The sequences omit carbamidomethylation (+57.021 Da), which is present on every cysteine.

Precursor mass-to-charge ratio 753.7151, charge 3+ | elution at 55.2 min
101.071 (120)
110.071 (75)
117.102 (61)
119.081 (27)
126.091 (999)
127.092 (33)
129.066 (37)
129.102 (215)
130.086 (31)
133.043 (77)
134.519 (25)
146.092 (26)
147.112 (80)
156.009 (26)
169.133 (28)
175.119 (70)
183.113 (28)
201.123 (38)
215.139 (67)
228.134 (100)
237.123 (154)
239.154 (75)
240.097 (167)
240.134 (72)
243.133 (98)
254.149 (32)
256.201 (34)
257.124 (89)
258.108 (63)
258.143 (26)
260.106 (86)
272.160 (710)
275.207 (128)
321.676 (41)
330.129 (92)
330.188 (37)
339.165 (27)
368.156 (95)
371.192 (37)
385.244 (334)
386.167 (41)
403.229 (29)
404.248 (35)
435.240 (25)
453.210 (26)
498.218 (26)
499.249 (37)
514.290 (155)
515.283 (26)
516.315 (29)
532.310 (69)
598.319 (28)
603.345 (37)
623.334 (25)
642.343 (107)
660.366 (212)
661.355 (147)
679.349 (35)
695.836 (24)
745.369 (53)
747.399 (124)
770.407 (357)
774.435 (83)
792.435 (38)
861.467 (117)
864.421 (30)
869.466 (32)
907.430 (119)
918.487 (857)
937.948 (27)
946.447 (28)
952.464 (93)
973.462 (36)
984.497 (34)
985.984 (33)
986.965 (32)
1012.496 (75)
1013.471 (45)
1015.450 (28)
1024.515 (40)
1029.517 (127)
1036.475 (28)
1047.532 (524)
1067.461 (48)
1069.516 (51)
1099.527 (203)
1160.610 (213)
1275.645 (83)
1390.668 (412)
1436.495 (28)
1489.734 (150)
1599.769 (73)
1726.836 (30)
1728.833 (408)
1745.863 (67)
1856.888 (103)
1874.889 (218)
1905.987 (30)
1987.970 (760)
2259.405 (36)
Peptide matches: {"TK[Acetyl]LEQQVDDLEGSLEQEKK": 0.75, "[Acetyl]-TKLEQQVDDLEGSLEQEKK": 0.25}
Localization is not certain.
Precursor neutral mass: 2258.123 Da
Peak assignments (first sequence): 101.071: immonium Q | 126.091: immonium K(ac)-NH3 | 129.102: y1-H2O | 130.086: y1-NH3 | 147.112: y1 | 183.113: internal-SL-H2O | 201.123: internal-SL | 215.139: internal-LE-CO | 228.134: internal-QV | 240.097: internal-EQ-H2O | 243.133: internal-LE | 254.149: b2-H2O | 257.124: internal-QQ | 258.108: internal-EQ | 258.143: y4-NH3^2 | 272.160: b2 | 275.207: y2 | 321.676: b5^2 | 330.129: internal-VDD | 368.156: internal-EQQ-H2O | 371.192: internal-LEQ | 385.244: b3 | 386.167: internal-EQQ | 404.248: y3 | 435.240: b7^2 | 499.249: internal-LEQQ | 514.290: b4 | 515.283: y4-NH3 | 532.310: y4 | 642.343: b5 | 661.355: y5 | 695.836: y12^2 | 745.369: y13^2 | 770.407: b6 | 774.435: y6 | 861.467: y7 | 864.421: b15^2 | 869.466: b7 | 918.487: y8 | 937.948: y16^2 | 984.497: b8 | 985.984: y17-NH3^2 | 1029.517: y9-H2O | 1047.532: y9 | 1099.527: b9 | 1160.610: y10 | 1275.645: y11 | 1390.668: y12 | 1489.734: y13 | 1599.769: y14-H2O | 1728.833: y15-NH3 | 1745.863: y15 | 1856.888: y16-H2O | 1874.889: y16 | 1987.970: y17

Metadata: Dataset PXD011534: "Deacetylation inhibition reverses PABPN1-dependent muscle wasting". Material from Mus musculus was analysed. Sample details: genotype: PABPN1 knockdown (shRNA); extract: acetyl-lysine peptide enrichment. enzyme=trypsin. Measured on Q Exactive.